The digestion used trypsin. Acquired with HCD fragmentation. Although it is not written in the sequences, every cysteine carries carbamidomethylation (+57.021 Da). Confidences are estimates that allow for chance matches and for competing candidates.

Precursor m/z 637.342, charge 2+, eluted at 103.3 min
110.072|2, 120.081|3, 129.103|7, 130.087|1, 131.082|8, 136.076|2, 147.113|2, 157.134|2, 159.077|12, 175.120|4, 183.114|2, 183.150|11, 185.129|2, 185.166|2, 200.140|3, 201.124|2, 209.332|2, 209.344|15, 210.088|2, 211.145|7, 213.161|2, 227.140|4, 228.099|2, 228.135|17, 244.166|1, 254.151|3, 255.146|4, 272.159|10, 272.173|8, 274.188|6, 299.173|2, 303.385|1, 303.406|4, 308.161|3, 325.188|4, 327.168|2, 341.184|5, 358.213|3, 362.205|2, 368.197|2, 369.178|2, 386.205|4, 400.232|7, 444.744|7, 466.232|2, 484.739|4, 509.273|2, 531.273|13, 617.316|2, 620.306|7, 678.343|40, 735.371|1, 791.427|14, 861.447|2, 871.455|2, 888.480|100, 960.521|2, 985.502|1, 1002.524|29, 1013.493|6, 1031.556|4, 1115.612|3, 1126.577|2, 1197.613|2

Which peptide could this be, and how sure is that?
1) SAINPIFMQPR | 0.99

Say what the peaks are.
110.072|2 ?, 120.081|3 Imm-F, 129.103|7 ?, 130.087|1 ?, 131.082|8 a2+, 136.076|2 ?, 147.113|2 ?, 157.134|2 int AI-CO, 159.077|12 b2+, 175.120|4 y1+, 183.114|2 ?, 183.150|11 int PI-CO, 185.129|2 int AI, 185.166|2 ?, 200.140|3 int IN-CO, 201.124|2 ?, 209.332|2 ?, 209.344|15 ?, 210.088|2 ?, 211.145|7 int PI, 213.161|2 ?, 227.140|4 ?, 228.099|2 ?, 228.135|17 int IN, 244.166|1 a3+, 254.151|3 b3-H2O+, 255.146|4 y2-NH3+, 272.159|10 b3+, 272.173|8 y2+, 274.188|6 ?, 299.173|2 int AIN, 303.385|1 ?, 303.406|4 ?, 308.161|3 ?, 325.188|4 int INP, 327.168|2 ?, 341.184|5 ?, 358.213|3 a4+, 362.205|2 ?, 368.197|2 b4-H2O+, 369.178|2 b4-NH3+, 386.205|4 b4+, 400.232|7 y3+, 444.744|7 y7++, 466.232|2 b5-NH3+, 484.739|4 ?, 509.273|2 ?, 531.273|13 y4+, 617.316|2 int PIFMQ, 620.306|7 ?, 678.343|40 y5+, 735.371|1 ?, 791.427|14 y6+, 861.447|2 ?, 871.455|2 y7-NH3+, 888.480|100 y7+, 960.521|2 ?, 985.502|1 y8-NH3+, 1002.524|29 ?, 1013.493|6 ?, 1031.556|4 ?, 1115.612|3 y9+, 1126.577|2 ?, 1197.613|2 ?

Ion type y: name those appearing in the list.
y1, y2, y3, y4, y5, y6, y7 and y9.

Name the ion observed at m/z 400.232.
The peak at m/z 400.232 is the ion y3+, which here means the last 3 residues (QPR), charge 1+.